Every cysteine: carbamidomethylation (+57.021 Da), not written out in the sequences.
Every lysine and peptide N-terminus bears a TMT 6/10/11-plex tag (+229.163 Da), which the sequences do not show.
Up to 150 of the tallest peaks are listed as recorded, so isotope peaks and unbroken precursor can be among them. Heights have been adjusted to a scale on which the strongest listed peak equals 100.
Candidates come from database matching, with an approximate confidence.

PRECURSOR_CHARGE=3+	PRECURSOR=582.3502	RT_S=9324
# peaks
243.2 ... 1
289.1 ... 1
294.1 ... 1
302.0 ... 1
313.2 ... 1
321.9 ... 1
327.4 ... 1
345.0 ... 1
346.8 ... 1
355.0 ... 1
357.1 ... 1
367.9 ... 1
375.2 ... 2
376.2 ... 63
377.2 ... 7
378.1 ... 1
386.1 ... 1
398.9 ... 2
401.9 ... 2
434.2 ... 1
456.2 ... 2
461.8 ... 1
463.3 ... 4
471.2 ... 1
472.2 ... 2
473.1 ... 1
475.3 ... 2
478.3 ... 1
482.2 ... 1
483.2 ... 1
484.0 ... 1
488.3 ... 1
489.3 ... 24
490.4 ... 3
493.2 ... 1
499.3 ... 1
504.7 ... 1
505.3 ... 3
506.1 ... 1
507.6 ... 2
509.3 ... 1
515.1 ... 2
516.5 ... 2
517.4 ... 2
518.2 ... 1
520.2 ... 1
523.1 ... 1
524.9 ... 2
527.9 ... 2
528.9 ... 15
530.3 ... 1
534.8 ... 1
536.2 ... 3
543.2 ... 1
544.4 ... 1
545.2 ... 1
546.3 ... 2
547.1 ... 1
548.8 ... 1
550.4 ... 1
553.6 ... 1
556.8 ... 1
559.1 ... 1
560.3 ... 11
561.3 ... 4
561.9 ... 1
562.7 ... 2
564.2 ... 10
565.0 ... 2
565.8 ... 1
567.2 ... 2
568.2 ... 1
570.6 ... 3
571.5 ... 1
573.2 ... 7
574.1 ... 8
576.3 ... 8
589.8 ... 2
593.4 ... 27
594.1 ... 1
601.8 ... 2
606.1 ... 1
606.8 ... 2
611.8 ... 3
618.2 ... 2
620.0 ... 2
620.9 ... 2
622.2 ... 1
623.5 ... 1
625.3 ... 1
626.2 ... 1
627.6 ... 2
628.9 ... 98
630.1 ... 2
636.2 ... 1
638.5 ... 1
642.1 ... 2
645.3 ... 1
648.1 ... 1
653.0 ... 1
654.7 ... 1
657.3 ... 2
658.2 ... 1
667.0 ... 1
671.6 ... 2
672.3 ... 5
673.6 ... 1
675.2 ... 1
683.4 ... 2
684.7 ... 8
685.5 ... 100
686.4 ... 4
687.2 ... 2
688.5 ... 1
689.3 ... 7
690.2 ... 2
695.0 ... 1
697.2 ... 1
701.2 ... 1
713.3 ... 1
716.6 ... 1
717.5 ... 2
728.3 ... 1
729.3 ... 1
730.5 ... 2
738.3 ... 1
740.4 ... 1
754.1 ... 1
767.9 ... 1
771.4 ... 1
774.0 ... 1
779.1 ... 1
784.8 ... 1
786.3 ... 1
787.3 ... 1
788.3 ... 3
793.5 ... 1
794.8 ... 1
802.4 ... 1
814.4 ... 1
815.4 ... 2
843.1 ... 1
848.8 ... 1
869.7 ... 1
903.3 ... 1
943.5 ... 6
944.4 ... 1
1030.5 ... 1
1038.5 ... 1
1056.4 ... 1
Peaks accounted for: 376.2 y1 | 489.3 y2 | 689.3 y4 | 943.5 b7 | 528.9 b8++ | 628.9 b10++ | 685.5 b11++ | 463.3 b7-H2O++ | 576.3 prec-H2O+++ | 377.2 y1 isotope | 490.4 y2 isotope | 690.2 y4 isotope | 944.4 b7 isotope
Candidate: DGAIEDIITVLK
Est. probability: 85%
Not ruled out: none
PTMs: only the fixed ones; Calculated monoisotopic mass: 1744.0388 Da; Precursor error: -5.7 ppm; Bond coverage: 4 of 11; Neutral mass: 1744.029 Da; Stretches of unproven order: D1-I7, T9-V10

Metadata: Species: Homo sapiens. The protease used was trypsin. The instrument was Orbitrap Fusion, and the fragmentation method was CID. The fragment scans are low resolution (about ±0.5 m/z).